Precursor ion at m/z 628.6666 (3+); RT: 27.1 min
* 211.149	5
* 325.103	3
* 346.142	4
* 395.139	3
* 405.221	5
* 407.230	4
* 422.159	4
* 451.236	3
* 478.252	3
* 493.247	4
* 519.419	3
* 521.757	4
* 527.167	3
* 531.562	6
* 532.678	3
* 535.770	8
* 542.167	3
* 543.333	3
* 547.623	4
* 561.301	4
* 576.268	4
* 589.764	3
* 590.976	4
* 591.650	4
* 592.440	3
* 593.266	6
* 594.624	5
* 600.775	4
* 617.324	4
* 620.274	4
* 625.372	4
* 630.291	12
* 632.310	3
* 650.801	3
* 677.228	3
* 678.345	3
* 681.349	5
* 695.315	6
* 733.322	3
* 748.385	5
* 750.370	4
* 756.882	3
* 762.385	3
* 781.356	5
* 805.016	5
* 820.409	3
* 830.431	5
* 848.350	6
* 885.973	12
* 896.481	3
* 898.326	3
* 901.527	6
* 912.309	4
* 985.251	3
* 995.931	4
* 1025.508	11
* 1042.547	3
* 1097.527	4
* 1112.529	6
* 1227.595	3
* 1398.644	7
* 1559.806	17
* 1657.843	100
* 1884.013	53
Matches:
#1 IIVGFKENSSKEEYLK: probable
Chemical formula: C86H138N20O27 | Precursor mass error: -13.8 ppm | Explained intensity: 45% | Bond coverage: 7 of 15 | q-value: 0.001 | Order not shown by the fragments: V3-E7, E12-K16
Peak labels:
- 405.22: y(6)++
- 422.16: internal EEY
- 681.35: y(5)
- 820.41: y(14)-H2O++
- 885.97: y(15)++
- 896.48: y(7)
- 901.53: b(8)
- 1097.53: y(9)
- 1657.84: y(14)
- 1884.01: precursor

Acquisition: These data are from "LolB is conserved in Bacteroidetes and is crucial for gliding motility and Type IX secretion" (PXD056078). Source organism: Flavobacterium johnsoniae. The peptides result from digestion with trypsin. Acquired on timsTOF Pro.